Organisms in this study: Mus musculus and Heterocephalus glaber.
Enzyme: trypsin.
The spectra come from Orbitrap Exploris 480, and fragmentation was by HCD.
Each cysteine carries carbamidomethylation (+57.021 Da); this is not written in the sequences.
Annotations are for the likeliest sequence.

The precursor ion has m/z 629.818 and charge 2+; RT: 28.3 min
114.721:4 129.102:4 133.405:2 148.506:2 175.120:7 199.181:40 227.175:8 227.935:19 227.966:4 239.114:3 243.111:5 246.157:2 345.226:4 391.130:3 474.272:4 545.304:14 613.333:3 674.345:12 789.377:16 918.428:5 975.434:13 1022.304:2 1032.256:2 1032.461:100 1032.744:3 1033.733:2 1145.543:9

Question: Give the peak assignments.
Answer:
ion	m/z
y1	175.120
y2	246.157
y3	345.226
y4	474.272
y5	545.304
y6	674.345
y7	789.377
y8	918.428
y9	975.434
y10	1032.461
y11	1145.543
b2	227.175
a2	199.181

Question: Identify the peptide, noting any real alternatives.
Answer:
  LLGGEDEAEVAR | 0.99

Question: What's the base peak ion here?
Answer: Peak at m/z 1032.461, assigned y10: the last 10 residues (GGEDEAEVAR), charge 1+.

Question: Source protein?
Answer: Microtubule-associated protein 1S isoform X2 (Map1s, A0AAX6SE29, Heterocephalus glaber), residues 337 to 348.